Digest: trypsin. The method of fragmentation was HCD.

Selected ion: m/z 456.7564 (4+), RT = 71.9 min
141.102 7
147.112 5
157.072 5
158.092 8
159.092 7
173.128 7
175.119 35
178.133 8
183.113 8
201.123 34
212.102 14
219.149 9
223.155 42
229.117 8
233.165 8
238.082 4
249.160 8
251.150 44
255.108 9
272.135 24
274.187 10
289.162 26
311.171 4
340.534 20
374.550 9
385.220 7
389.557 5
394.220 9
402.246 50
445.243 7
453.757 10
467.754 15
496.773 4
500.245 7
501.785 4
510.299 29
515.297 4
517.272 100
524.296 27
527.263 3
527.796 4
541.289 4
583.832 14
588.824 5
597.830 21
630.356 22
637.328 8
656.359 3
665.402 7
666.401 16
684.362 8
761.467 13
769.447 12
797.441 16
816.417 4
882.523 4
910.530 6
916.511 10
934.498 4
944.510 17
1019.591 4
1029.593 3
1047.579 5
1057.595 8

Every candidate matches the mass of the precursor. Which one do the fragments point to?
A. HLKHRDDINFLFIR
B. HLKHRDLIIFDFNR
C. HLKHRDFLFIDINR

HLKHRDFLFIDINR, candidate C.

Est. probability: 0.99
What each peak is:
y4: 517.272
y3: 402.246
b2: 251.150
a2: 223.155
y1: 175.119
int(ID-CO): 201.123
b8²⁺: 524.296
y2: 289.162
y2-NH3: 272.135
y5: 630.356
b9²⁺: 597.830
b7²⁺: 467.754
b6²⁺: 394.220
int(ID): 229.117
y1-NH3: 158.092
y4-NH3: 500.245
y3-NH3: 385.220
b9-H2O²⁺: 588.824
b8: 1047.579
a8: 1019.591
b7: 934.498